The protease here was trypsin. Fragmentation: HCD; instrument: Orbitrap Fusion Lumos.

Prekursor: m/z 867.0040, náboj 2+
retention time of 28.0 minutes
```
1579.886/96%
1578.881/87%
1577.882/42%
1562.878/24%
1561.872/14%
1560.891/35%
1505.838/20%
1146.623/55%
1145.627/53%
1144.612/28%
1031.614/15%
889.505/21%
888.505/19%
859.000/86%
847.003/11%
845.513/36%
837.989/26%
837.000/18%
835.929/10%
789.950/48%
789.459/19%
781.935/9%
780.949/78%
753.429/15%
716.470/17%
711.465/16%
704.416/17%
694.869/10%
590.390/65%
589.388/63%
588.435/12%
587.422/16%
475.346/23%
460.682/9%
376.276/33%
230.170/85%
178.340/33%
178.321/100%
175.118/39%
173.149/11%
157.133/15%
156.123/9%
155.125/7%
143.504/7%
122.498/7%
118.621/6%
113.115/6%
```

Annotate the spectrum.
376.276 y(1)+, 475.346 y(2)+, 589.388 y(3)+, 704.416 y(4)+, 888.505 y(6)+, 587.422 b(1)+, 716.470 b(2)+, 845.513 b(3)+, 1144.612 b(6)+, 230.170 tag ion, 889.505 y(6)+ M+1

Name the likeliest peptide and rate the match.
- [TMT6plex]-K[TMT6plex]EEPSN[Deamidated]NVK[TMT6plex] (confidence 0.99)

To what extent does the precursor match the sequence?
The error is -2.4 ppm relative to the theoretical m/z of 867.0061.

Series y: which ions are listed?
y1, y2, y3, y4 and y6.

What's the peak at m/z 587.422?
At m/z 587.422 the ion is b(1)+, which denotes the first residue (K), charge 1+.

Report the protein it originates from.
Importin subunit beta-1 (KPNB1, Q14974), residues 183 to 191.